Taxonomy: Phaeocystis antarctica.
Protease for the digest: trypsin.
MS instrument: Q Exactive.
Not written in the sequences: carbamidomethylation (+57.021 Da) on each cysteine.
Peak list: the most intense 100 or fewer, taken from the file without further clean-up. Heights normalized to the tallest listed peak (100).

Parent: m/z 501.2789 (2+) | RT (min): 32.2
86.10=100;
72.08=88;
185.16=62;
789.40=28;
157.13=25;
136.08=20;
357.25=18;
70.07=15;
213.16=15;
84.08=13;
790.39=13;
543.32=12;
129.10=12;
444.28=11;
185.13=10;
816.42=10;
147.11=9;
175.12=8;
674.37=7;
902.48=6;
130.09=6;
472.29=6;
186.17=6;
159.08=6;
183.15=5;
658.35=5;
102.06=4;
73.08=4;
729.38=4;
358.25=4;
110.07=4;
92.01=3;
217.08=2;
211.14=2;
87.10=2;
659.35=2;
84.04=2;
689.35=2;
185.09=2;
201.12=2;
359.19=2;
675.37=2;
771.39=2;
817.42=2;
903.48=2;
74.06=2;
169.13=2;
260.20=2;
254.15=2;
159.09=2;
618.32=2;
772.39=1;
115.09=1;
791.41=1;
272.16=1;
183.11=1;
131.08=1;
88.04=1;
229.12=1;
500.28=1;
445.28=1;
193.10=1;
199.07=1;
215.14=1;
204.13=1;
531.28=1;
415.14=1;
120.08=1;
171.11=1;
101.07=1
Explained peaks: y1+ +K = 147.11, y2+ +I = 260.20, y3+ +P = 357.25, y4+ +S = 444.28, y6+ +TE = 674.37, y7+ +D = 789.40, y8+ +L = 902.48, b2+ +VL = 213.16, y1-H2O+ = 129.10, y1-NH3+ = 130.09, y7-H2O+ = 771.39, a2+ = 185.16, PI-CO internal = 183.15, SP internal = 185.09, DT-H2O internal = 199.07, LD-CO internal = 201.12, PI internal = 211.14, DT internal = 217.08, LD internal = 229.12, immonium P = 70.07, immonium V = 72.08, immonium T = 74.06, immonium E-H2O = 84.04, immonium K-NH3 = 84.08, immonium L/I = 86.10, immonium D = 88.04, immonium E = 102.06, immonium V isotope = 73.08, immonium L/I isotope = 87.10, a2+ isotope = 186.17, y3+ isotope = 358.25, y4+ isotope = 445.28, y6+ isotope = 675.37, y7+ isotope = 790.39, y8+ isotope = 903.48
Candidates:
1. VLDTESPIK, probability 99%
Modifications: none | Elemental formula: C44H76N10O16 | Intensity explained: 76% | Protein match: ATP synthase subunit beta (PANT1444_LOCUS20575, A0A7S0I4T9) | Location: 93-101 | Species: Phaeocystis antarctica | Measured neutral mass: 1000.543 Da | Residues the ladder does not order: T4-E5